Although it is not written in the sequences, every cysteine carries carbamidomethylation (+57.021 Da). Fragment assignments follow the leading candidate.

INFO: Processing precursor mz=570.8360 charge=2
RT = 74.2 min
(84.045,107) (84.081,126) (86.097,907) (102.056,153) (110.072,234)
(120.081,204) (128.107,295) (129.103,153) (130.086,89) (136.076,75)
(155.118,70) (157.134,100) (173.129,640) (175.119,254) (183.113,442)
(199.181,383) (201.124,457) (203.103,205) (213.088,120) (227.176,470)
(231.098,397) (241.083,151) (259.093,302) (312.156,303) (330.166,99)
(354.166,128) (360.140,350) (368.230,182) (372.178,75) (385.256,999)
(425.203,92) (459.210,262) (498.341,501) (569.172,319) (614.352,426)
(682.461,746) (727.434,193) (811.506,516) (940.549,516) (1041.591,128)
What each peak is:
mz,ion
175.119,y1
385.256,y3
498.341,y4
682.461,y6
811.506,y7
940.549,y8
1041.591,y9
201.124,b2
330.166,b3
459.210,b4
368.230,y3-17
183.113,b2-18
312.156,b3-18
173.129,a2
203.103,internal TE-28
213.088,internal TE-18
231.098,internal TE
241.083,internal EE-18
259.093,internal EE
354.166,internal EEI-18
360.140,internal TEE
372.178,internal EEI
84.045,imm E-18
86.097,imm L/I
102.056,imm E
Candidate: VTEEIAIPLR - 99%
Modified residues: none | Elemental formula: C51H89N13O16 | Calculated monoisotopic mass: 1139.6550 Da | Precursor error: +2.1 ppm | Explained intensity: 73% | Source protein: ATPase family AAA domain-containing protein 5 (ATAD5, Q96QE3) | Organism: Homo sapiens | Precursor neutral mass: 1139.657 Da

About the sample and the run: Sample: Homo sapiens. The sample: method: label-free. The proteins underwent trypsin digestion. Method used for fragmentation: HCD.